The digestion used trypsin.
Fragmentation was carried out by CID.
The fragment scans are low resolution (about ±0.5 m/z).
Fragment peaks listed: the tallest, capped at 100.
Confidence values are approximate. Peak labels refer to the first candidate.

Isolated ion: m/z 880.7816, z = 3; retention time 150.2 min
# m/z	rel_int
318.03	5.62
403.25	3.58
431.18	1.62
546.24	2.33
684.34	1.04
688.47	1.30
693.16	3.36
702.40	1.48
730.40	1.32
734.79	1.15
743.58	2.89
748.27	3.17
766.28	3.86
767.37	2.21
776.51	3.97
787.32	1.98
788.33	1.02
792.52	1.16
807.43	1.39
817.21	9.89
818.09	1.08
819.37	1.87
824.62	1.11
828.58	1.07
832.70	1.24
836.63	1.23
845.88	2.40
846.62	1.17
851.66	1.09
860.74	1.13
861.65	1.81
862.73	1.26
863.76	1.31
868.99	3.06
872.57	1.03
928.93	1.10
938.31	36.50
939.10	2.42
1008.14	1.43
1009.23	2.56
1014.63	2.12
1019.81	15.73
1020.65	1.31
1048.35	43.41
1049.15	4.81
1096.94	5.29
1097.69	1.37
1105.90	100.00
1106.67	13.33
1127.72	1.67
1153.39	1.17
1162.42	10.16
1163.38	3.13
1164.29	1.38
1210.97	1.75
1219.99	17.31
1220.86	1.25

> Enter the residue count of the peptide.
A total of 24 residues.

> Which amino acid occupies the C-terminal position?
Lysine (K).

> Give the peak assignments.
- 1014.63: y9+
- 743.58: y14++
- 817.21: y15++ +F
- 938.31: y17++ +LE
- 1019.81: y18++ +Y
- 1048.35: y19++ +G
- 1105.90: y20++ +D
- 1162.42: y21++ +I
- 1219.99: y22++ +D
- 318.03: b3+ +SDD
- 546.24: b5+ +ID
- 766.28: b7+ +GY
- 403.25: a4+
- 767.37: b7+ M+1

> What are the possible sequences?
1. SDDIDGYLEFTGTVLGELTKEPLK: near certain

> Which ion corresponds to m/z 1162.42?
m/z 1162.42 is assigned as y21++, that is, the last 21 residues (IDGYLEFTGTVLGELTKEPLK), charge 2+.

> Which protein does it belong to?
Probable ergothioneine transporter EgtUBC (NWMN_0691, A0A0H3KF25), residues 283 to 306.

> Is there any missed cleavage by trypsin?
Cleavage did not occur after K20; the total is 1.